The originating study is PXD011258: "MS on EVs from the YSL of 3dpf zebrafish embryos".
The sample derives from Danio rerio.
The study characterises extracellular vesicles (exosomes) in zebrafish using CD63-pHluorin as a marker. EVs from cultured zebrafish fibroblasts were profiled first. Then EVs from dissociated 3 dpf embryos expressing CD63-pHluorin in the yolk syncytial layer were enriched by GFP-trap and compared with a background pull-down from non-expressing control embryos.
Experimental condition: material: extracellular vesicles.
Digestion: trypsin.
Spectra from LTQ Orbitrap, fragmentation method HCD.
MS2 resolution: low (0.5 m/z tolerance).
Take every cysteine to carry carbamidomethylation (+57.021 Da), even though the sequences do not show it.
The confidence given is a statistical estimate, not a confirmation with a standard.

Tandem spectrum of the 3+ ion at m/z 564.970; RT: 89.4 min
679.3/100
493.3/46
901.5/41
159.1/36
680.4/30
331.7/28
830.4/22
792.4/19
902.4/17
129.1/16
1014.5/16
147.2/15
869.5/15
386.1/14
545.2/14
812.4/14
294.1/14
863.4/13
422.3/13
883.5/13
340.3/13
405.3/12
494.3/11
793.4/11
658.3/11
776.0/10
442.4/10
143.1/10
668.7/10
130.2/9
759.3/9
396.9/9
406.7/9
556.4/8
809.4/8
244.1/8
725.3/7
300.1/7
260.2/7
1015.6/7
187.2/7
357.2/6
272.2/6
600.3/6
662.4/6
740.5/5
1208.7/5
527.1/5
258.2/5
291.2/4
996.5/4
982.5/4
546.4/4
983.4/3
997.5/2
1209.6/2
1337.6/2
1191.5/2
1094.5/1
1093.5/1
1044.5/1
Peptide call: AATLKDTEAIWAQFK (very strong)
Theoretical neutral mass: 1691.8883 Da; Intensity explained: 76%; Protein match: Vitellogenin 2 (vtg2, Q1MTC4); Protein positions: 342-356
Fragment annotation: y1-H2O (129.1) | b2 (143.1) | y1 (147.2) | immonium W (159.1) | b3 (244.1) | y2 (294.1) | y5++ (340.3) | b4 (357.2) | y6++ (396.9) | y3-NH3 (405.3) | b8-H2O++ (406.7) | y3 (422.3) | b9-H2O++ (442.4) | y4 (493.3) | y4 isotope (494.3) | b6 (600.3) | y5-NH3 (662.4) | y11++ (668.7) | y5 (679.3) | y5 isotope (680.4) | y12++ (725.3) | y13++ (776.0) | y6 (792.4) | y6 isotope (793.4) | b8-H2O (812.4) | b8 (830.4) | y7 (863.4) | b9-H2O (883.5) | b9 (901.5) | b9 isotope (902.4) | b10-H2O (996.5) | b10 (1014.5) | b10 isotope (1015.6) | y9 (1093.5) | y10 (1208.7) | y10 isotope (1209.6)